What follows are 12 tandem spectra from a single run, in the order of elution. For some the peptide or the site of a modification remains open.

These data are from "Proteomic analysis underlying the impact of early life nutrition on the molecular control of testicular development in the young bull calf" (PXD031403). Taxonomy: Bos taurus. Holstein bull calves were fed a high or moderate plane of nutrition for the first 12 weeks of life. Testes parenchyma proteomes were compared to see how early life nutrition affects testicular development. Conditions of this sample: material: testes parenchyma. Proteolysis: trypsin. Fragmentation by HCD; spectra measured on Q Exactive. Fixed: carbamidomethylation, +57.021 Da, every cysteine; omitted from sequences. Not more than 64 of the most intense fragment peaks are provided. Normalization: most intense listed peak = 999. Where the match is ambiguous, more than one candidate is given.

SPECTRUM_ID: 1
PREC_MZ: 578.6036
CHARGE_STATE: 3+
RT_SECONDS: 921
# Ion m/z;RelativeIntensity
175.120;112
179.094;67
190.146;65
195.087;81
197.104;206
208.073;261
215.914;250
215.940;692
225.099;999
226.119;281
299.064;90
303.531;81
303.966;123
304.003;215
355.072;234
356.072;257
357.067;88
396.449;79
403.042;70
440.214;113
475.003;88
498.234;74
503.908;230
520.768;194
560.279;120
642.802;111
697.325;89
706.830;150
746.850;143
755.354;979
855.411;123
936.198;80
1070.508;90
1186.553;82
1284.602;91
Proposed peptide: SHPQVN(deam)SQTGHAQGER
Confidence: 80%
Competing matches: SHPQVNSQ(deam)TGHAQGER (confidence 10%)
Peak assignments (top candidate): y1 at 175.120, int(GH) at 195.087, a2 at 197.104, b2 at 225.099, int(PQ) at 226.119, int(PQVN(deam)) at 440.214, y14^3+ at 503.908, y5 at 560.279, y12^2+ at 642.802, y13^2+ at 706.830, y14-NH3^2+ at 746.850, y14^2+ at 755.354, y8 at 855.411, y10 at 1070.508, y12 at 1284.602

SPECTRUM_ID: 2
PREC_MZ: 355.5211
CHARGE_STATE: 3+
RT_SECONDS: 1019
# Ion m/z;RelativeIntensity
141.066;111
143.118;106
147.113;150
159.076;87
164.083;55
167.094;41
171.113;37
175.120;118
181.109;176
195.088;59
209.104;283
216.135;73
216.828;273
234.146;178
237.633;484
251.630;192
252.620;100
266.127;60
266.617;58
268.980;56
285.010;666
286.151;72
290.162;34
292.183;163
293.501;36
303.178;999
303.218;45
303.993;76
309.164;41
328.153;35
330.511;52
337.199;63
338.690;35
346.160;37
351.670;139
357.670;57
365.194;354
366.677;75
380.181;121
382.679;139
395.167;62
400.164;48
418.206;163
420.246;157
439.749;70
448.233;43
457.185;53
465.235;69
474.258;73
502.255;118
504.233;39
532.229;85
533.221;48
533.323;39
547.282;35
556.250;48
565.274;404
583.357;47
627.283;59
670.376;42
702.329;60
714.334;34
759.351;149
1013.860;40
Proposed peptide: GEHAHLSVSK
Confidence: 90%
Competing matches: none close
Backbone bonds with an ion: 7 of 9 | Specificity: one end was not made by the enzyme | Order taken from the database: G1-E2, H3-A4
Peak assignments: y1 at 147.113, a2 at 159.076, y2-H2O at 216.135, y2 at 234.146, b5^2+ at 266.617, y8^3+ at 293.501, b7-H2O^2+ at 357.670, b7^2+ at 366.677, b4 at 395.167, y4 at 420.246, y8^2+ at 439.749, a5 at 504.233, b5 at 532.229, y5 at 533.323, b7-H2O at 714.334

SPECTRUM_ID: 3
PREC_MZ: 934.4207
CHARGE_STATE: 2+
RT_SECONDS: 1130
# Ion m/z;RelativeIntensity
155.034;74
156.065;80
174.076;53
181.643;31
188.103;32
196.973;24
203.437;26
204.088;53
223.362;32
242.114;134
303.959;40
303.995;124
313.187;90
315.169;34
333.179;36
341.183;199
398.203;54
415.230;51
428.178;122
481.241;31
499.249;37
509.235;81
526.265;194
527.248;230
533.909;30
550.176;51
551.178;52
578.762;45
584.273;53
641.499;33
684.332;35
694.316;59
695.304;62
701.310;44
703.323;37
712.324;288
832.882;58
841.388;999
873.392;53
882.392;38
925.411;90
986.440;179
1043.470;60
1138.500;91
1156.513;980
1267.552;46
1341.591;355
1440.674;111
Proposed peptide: GEP(ox)GAVGQP(ox)GP(ox)P(ox)GPSGEEGK
Confidence: 70%
Competing matches: none close
Peak assignments: int(QP(ox)) at 242.114, y3-H2O at 315.169, y3 at 333.179, int(P(ox)GAV) at 341.183, int(VGQP(ox)) at 398.203, b5 at 428.178, a6 at 499.249, b6-H2O at 509.235, int(P(ox)GAVGQ) at 526.265, b6 at 527.248, y12^2+ at 578.762, b7 at 584.273, a8 at 684.332, b8-H2O at 694.316, b8-NH3 at 695.304, y7 at 703.323, b8 at 712.324, y18-NH3^2+ at 832.882, y18^2+ at 841.388, y9 at 873.392, b10 at 882.392, prec-H2O^2+ at 925.411, y10 at 986.440, y11 at 1043.470, y12-H2O at 1138.500, y12 at 1156.513, y13-NH3 at 1267.552, y14 at 1341.591, y15 at 1440.674

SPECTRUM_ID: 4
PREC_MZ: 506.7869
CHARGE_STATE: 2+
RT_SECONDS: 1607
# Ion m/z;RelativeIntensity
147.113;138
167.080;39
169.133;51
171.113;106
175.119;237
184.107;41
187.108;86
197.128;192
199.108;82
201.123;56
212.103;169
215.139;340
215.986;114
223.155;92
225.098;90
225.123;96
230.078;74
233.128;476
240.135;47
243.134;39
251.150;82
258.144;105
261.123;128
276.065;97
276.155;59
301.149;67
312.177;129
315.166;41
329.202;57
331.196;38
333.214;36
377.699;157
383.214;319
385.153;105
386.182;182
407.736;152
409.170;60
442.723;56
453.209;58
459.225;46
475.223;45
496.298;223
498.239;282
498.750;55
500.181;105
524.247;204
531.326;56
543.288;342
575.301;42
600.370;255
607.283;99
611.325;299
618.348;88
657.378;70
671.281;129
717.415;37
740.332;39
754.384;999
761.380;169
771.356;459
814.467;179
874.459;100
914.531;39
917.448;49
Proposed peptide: PTPVVSTPSK
Confidence: 65%
Competing matches: none close
Peak assignments: y1 at 147.113, a2 at 171.113, b2 at 199.108, y3 at 331.196, y8^2+ at 407.736, y6 at 618.348, y7 at 717.415, y8 at 814.467

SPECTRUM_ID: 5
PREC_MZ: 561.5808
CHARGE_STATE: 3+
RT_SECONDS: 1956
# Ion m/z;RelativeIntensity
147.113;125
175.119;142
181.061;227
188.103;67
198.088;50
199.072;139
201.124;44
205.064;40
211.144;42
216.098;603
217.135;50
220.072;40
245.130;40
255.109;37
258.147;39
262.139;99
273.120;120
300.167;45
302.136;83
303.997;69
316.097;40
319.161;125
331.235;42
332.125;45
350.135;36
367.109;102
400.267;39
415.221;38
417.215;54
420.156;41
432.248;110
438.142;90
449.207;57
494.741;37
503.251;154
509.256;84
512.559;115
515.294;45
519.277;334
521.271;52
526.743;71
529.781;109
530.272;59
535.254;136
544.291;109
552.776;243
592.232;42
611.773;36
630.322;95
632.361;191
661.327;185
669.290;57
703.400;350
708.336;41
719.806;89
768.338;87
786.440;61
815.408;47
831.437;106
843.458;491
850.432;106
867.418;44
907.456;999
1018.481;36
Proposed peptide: FPTDYDEGQDDRPK
Confidence: 90%
Competing matches: none close
Backbone bonds with an ion: 9 of 13 | Specificity: one end was not made by the enzyme | Order taken from the database: Y5-E7, G8-Q9, R12-P13
Peak assignments: y1 at 147.113, a2 at 217.135, b2 at 245.130, y4^2+ at 258.147, y3 at 400.267, y13^3+ at 512.559, y4 at 515.294, y10^2+ at 611.773, y5 at 630.322, y11^2+ at 669.290, y12^2+ at 719.806, y13^2+ at 768.338, y7 at 815.408

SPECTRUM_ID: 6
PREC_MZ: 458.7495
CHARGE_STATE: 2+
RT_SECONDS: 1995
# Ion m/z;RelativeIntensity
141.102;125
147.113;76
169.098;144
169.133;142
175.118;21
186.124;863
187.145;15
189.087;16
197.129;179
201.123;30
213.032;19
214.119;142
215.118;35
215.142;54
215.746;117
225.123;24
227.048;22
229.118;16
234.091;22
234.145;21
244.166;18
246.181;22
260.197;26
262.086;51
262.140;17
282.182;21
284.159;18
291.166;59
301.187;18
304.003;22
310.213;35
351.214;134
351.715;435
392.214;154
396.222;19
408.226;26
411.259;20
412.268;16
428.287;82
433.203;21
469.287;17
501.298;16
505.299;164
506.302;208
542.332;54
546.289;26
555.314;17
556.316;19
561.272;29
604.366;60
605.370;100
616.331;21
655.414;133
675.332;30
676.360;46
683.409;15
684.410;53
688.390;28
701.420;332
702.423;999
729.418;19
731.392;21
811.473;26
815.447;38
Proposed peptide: TCLNPALK
Confidence: 90%
Competing matches: none close
Backbone bonds with an ion: 6 of 7 | Specificity: one end was not made by the enzyme | Order taken from the database: P5-A6
Peak assignments: y1 at 147.113, a2 at 234.091, y2 at 260.197, b2 at 262.086, y7^2+ at 408.226, y4-NH3 at 411.259, y4 at 428.287, y5 at 542.332, y6 at 655.414, y7 at 815.447

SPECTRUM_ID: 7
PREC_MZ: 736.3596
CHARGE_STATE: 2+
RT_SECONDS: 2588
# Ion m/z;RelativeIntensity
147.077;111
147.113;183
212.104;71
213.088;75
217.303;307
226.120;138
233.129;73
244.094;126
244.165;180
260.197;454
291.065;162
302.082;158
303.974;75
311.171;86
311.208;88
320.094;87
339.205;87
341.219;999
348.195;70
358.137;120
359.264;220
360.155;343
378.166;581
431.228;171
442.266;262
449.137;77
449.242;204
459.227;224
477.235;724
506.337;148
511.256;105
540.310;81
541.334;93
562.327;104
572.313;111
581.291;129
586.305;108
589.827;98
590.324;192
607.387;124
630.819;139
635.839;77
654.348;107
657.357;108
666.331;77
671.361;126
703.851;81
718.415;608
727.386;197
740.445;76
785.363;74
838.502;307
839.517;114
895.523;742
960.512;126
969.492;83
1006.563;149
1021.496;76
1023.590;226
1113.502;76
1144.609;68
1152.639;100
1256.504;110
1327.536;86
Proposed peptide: unidentified

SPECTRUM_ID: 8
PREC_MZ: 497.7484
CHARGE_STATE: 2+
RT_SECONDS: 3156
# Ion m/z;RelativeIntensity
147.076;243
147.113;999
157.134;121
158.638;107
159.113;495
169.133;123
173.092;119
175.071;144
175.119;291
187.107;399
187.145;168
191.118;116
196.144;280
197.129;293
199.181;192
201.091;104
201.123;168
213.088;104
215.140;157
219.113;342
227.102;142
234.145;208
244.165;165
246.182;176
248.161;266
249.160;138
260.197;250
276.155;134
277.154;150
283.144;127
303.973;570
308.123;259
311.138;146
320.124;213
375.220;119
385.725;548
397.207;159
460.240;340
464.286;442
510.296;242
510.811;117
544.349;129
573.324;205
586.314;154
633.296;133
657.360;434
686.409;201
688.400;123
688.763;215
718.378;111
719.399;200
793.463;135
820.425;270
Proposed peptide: SSYFLYSK
Confidence: 99%
Competing matches: none close
Backbone bonds with an ion: 6 of 7 | Specificity: one end was not made by the enzyme | Order taken from the database: none
Peak assignments: a2 at 147.076, y1 at 147.113, b2 at 175.071, y2 at 234.145, b3-H2O at 320.124, y3 at 397.207, y4 at 510.296, y5 at 657.360, y6 at 820.425

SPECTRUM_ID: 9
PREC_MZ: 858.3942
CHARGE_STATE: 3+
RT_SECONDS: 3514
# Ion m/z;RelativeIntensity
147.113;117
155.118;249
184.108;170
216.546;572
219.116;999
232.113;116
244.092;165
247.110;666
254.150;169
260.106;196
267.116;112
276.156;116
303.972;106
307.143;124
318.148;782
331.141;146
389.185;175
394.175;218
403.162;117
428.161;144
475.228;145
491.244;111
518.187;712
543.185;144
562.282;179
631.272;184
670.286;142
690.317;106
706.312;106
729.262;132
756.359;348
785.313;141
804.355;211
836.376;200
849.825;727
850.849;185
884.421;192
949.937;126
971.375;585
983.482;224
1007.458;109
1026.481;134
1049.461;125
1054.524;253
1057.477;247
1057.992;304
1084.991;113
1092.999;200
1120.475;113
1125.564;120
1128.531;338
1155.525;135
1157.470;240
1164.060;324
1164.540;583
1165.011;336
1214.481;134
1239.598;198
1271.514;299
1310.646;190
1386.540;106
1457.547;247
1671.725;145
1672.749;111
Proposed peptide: M(ox)VAAATNN(deam)LCEAANAAVQGHASQEK
Confidence: 30%
Competing matches: M(ox)VAAATNNLCEAAN(deam)AAVQGHASQEK (confidence 5%)
Peak assignments (top candidate): y1 at 147.113, a2 at 219.116, b2 at 247.110, b3-CH4SO at 254.150, y2 at 276.156, b3 at 318.148, b4 at 389.185, int(LCE) at 403.162, y4 at 491.244, int(N(deam)LCE) at 518.187, y5 at 562.282, y7 at 756.359, y8 at 884.421, y18^2+ at 949.937, y9 at 983.482, y10 at 1054.524, y20^2+ at 1057.477, y21^2+ at 1092.999, y11 at 1125.564, y22^2+ at 1128.531, y23-NH3^2+ at 1155.525, y12 at 1239.598, y13 at 1310.646, b17-H2O at 1671.725, b17-NH3 at 1672.749

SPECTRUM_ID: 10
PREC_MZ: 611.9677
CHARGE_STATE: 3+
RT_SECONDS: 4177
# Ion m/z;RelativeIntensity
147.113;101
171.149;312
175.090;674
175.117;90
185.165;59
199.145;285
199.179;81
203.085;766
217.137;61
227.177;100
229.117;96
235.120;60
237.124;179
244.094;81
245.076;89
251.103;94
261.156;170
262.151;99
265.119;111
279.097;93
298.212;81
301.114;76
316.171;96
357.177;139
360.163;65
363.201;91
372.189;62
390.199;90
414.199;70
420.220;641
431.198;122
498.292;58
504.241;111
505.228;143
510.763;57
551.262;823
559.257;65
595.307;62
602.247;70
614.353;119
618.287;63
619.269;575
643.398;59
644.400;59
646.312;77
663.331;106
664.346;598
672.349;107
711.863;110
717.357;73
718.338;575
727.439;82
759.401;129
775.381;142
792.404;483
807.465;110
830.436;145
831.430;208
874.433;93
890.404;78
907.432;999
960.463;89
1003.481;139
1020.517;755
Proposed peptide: VVVAENFDEIVNN(deam)ENK
Confidence: 80%
Competing matches: VVVAENFDEIVN(deam)NENK (confidence 15%)
Peak assignments (top candidate): y1 at 147.113, a2 at 171.149, b2 at 199.145, y2 at 261.156, b3 at 298.212, y3-H2O at 372.189, y3 at 390.199, int(VAEN) at 414.199, b5 at 498.292, y4 at 505.228, b6-NH3 at 595.307, y5-NH3 at 602.247, y5 at 619.269, y6 at 718.338, b7 at 759.401, y7 at 831.430, b8 at 874.433, y8 at 960.463, b9 at 1003.481

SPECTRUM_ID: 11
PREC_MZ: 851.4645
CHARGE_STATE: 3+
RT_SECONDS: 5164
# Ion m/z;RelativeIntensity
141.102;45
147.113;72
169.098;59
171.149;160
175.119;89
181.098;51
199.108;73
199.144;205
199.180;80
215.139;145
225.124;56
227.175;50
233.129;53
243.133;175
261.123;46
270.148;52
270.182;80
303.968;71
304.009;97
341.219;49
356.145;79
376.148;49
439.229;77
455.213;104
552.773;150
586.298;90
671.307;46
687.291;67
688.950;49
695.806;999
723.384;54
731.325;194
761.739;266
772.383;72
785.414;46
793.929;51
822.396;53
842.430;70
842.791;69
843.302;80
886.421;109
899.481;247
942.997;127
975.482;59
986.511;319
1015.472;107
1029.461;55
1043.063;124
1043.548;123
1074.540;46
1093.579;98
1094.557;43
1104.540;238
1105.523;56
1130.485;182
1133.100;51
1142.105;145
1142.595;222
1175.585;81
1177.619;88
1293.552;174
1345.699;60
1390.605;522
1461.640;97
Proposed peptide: VVAPTISSPVCQEQ(deam)LVEAGRLVAK
Confidence: 45%
Competing matches: VVAPTISSPVCQ(deam)EQLVEAGRLVAK (confidence 35%)
Peak assignments (top candidate): y1 at 147.113, a2 at 171.149, b2 at 199.144, b3 at 270.182, y21^3+ at 761.739, y22^3+ at 785.414, y16^2+ at 899.481, y17^2+ at 942.997, y18^2+ at 986.511, y19^2+ at 1043.063, y20^2+ at 1093.579, y21-H2O^2+ at 1133.100, y21^2+ at 1142.105, y22^2+ at 1177.619

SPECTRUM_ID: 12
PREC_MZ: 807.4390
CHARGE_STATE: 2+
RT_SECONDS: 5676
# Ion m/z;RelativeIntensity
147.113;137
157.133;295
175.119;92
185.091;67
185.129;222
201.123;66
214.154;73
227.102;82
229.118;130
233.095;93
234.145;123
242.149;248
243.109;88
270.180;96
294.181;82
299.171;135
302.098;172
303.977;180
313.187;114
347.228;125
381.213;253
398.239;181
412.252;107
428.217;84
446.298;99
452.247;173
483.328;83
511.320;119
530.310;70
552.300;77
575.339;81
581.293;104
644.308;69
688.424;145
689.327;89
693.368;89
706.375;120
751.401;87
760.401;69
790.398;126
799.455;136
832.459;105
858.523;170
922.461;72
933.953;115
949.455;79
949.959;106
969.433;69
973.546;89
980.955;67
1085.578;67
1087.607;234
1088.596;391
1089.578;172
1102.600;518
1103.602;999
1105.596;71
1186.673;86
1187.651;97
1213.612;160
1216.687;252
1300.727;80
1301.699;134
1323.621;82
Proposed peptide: AIQN(deam)VNDGILEVLSK
Confidence: 90%
Competing matches: AIQNVN(deam)DGILEVLSK (confidence 10%)
Backbone bonds with an ion: 12 of 14 | Order taken from the database: A1-I2, G8-I9
Peak assignments (top candidate): y1 at 147.113, a2 at 157.133, b2 at 185.129, y2 at 234.145, b3 at 313.187, y3 at 347.228, b4 at 428.217, y4 at 446.298, y5 at 575.339, y6 at 688.424, y13-H2O^2+ at 706.375, y8 at 858.523, y9 at 973.546, y10 at 1087.607, y11 at 1186.673, y12 at 1301.699